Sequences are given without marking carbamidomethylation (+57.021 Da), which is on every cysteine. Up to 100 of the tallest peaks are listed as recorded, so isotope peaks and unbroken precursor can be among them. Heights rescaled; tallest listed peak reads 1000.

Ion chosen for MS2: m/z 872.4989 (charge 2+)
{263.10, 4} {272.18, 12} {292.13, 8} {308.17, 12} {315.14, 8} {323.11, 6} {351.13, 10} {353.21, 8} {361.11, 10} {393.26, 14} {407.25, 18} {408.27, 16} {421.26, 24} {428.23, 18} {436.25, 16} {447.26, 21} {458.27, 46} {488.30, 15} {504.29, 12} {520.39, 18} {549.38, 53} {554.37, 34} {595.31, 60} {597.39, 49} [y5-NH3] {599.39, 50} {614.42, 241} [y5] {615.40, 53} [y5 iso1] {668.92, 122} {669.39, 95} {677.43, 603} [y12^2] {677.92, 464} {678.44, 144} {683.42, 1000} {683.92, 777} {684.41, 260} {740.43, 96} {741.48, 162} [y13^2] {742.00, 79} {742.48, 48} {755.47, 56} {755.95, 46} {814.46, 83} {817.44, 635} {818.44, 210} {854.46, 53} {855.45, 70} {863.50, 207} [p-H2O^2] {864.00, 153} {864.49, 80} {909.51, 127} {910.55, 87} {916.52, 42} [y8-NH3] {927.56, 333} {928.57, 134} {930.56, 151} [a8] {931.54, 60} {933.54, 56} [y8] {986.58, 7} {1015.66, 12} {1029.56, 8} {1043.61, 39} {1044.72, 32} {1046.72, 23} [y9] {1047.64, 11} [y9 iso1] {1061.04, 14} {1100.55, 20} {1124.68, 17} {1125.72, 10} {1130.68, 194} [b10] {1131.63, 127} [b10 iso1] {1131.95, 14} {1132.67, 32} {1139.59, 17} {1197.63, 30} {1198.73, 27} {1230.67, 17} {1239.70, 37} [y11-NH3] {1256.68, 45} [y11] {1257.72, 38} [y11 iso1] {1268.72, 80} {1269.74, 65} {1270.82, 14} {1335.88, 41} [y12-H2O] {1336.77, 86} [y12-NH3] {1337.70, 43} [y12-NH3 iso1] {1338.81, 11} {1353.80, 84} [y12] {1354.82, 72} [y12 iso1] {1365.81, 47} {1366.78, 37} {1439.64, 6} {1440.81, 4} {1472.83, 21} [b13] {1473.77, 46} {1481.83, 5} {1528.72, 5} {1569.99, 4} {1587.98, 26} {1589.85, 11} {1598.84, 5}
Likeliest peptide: YVKPPLIFGDVSRPR
Match confidence: very high
PTMs: none | Calculated mass: 1742.9832 Da | Precursor mass error: +0.0 ppm | Explained intensity: 27% | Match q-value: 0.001 | Precursor neutral mass: 1742.983 Da | Stretches of unproven order: Y1-V2, P5-L6, F8-D10, V11-R13, P14-R15

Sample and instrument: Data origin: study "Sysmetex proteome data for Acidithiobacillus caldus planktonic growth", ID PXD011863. The sample was sourced from Acidithiobacillus caldus. Sample details: material: planktonic cells. The enzyme used for digestion was trypsin. Measured on LTQ Orbitrap Elite. MS2 resolution: low (0.5 m/z tolerance).